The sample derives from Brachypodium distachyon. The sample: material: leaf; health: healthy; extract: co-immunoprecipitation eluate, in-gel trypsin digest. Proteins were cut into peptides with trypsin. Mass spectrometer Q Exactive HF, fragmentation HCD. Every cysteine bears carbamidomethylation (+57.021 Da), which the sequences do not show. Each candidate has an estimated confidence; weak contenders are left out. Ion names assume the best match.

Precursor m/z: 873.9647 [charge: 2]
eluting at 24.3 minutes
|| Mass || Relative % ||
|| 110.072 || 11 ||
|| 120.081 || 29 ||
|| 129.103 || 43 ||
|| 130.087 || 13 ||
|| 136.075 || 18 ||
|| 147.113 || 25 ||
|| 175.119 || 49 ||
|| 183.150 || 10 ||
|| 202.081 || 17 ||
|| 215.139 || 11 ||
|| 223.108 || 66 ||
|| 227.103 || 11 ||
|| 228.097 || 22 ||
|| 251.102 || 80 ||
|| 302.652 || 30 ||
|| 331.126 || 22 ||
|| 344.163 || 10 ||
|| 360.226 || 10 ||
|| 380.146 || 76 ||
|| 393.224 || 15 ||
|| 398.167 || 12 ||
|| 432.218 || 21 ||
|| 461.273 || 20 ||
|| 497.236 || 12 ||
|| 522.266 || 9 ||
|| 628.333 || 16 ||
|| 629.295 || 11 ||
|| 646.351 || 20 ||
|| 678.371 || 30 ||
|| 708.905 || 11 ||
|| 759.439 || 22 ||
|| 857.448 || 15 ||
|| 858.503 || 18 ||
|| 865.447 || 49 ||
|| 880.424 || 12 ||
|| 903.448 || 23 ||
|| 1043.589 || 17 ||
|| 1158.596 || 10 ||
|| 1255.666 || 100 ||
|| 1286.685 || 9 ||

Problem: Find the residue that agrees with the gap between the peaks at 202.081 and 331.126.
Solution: The gap comes to 129.045. The residue that fits is glutamate (E), residue mass 129.043.

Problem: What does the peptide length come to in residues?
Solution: Number of residues: 15.

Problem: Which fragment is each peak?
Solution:
* 120.081 = F immonium
* 175.119 = y1
* 202.081 = b2
* 331.126 = b3
* 393.224 = y3
* 497.236 = b5-H2O
* 522.266 = y4
* 629.295 = b6
* 678.371 = y5
* 708.905 = y12^2
* 865.447 = p-NH3^2
* 1286.685 = y11-NH3

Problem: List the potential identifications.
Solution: NSELANLIVDREFAR
Match confidence: very strong

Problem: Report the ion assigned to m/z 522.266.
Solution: The signal at m/z 522.266 is annotated y4: the last 4 residues (EFAR), charge 1+.

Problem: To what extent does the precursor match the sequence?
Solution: Computed m/z 873.9603, giving +5.0 ppm error.

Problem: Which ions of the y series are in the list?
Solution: y1, y3, y4, y5 and y12.